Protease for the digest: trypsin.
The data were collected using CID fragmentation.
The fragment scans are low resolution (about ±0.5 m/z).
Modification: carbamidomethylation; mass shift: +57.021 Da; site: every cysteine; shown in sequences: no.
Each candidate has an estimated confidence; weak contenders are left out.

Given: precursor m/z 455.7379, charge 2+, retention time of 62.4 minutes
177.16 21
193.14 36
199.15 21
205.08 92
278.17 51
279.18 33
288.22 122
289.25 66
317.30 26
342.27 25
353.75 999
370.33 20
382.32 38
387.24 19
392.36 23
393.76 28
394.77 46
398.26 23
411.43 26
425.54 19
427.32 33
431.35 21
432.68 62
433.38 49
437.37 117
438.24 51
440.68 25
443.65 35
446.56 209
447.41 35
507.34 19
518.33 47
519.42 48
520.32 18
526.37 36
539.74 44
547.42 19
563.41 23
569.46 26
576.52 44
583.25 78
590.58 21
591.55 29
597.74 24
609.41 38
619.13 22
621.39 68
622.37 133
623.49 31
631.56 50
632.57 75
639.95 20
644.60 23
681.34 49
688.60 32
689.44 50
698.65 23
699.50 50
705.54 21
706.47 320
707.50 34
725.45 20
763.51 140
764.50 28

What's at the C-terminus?
That is lysine (K).

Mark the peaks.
{"317.30": "y3", "609.41": "y5", "706.47": "y6", "353.75": "y6²⁺", "763.51": "y7", "205.08": "b2", "177.16": "a2", "437.37": "a4"}

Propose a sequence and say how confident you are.
  FGPYELGK [very strong, 99%]